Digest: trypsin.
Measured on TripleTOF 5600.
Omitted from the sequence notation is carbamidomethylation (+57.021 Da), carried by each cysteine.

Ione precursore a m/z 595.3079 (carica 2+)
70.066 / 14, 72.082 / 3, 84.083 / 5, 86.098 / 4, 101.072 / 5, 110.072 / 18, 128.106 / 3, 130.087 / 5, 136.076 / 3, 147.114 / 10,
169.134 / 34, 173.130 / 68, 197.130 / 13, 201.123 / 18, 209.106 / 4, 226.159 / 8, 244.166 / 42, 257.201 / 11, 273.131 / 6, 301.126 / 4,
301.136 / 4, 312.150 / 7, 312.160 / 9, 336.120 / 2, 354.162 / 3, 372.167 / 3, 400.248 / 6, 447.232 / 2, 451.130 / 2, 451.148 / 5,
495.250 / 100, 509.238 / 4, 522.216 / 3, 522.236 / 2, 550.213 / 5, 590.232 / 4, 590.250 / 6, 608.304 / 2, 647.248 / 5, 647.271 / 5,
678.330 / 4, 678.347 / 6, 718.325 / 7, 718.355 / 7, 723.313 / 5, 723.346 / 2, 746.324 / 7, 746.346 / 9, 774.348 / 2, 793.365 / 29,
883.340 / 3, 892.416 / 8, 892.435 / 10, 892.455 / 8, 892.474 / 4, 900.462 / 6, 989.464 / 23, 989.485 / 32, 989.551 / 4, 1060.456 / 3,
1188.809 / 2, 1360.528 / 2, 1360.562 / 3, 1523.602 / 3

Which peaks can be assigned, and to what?
  147.11 y1
  244.17 y2
  400.25 y4
  678.35 y6
  793.37 y7
  892.44 y8
  989.49 y9
  495.25 y9²⁺
  201.12 b2
  130.09 y1-NH3
  173.13 a2
  169.13 internal VP-CO
  197.13 internal VP
  336.12 internal YDG
  451.15 internal DYDG
  70.07 imm P
  72.08 imm V
  136.08 imm Y

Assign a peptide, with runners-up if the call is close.
#1 TVPVDYDGVPK, probability 99%

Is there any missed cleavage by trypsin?
The peptide contains none.

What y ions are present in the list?
y1, y2, y4, y6, y7, y8 and y9.